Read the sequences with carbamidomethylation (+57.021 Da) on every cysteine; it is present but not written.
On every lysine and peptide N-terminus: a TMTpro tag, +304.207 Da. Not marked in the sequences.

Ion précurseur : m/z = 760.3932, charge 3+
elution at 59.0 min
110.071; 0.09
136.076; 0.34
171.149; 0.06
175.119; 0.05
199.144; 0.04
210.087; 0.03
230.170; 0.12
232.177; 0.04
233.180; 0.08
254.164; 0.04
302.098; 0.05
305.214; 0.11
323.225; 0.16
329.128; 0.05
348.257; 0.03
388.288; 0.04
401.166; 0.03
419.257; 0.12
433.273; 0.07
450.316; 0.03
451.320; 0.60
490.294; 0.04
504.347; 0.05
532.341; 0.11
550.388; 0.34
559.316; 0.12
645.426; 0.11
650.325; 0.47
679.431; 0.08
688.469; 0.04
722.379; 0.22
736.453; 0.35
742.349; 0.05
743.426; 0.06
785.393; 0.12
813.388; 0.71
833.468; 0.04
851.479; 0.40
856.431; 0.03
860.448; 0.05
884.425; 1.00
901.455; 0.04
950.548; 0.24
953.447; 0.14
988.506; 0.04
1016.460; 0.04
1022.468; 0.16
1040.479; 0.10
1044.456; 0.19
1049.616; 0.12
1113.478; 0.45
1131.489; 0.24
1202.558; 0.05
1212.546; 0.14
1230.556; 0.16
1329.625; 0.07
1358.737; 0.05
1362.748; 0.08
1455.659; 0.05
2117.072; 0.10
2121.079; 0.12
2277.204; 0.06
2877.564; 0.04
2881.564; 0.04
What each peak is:
m/z 451.320: y1+ +K
m/z 550.388: y2+ +V
m/z 679.431: y3+ +E
m/z 736.453: y4+ +G
m/z 851.479: y5+ +D
m/z 950.548: y6+ +V
m/z 1049.616: y7+ +V
m/z 433.273: b1+ +Q
m/z 490.294: b2+ +G
m/z 650.325: b3+ +C
m/z 813.388: b4+ +Y
m/z 884.425: b5+ +A
m/z 1044.456: b6+ +C
m/z 1131.489: b7+ +S
m/z 1230.556: b8+ +V
m/z 1329.625: b9+ +V
m/z 833.468: y5-H2O+
m/z 1113.478: b7-H2O+
m/z 1212.546: b8-H2O+
m/z 785.393: a4+
m/z 856.431: a5+
m/z 1016.460: a6+
m/z 1202.558: a8+
m/z 171.149: VV-CO internal
m/z 199.144: VV internal
m/z 302.098: DGE internal
m/z 401.166: VDGE internal
m/z 136.076: imm. Y
m/z 305.214: tag ion
Likeliest peptide: QGCYACSVVVDGEVK (confidence 99%)
Modified residues: only the fixed ones
Backbone bonds with an ion: 14 of 14
Protein: Phosphatidylinositol 3-kinase regulatory subunit alpha (Pik3r1, Q63787)
Position in protein: 654-668
Organism: Rattus norvegicus
Observed mass: 2278.158 Da

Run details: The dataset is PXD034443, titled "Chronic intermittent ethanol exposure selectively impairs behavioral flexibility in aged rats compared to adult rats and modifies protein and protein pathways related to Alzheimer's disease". The sample originates from Rattus norvegicus. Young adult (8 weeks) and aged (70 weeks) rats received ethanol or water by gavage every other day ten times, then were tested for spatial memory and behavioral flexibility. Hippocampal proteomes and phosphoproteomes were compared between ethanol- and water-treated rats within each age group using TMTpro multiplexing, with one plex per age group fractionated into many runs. Proteolysis: trypsin. The spectra were recorded on Q Exactive HF.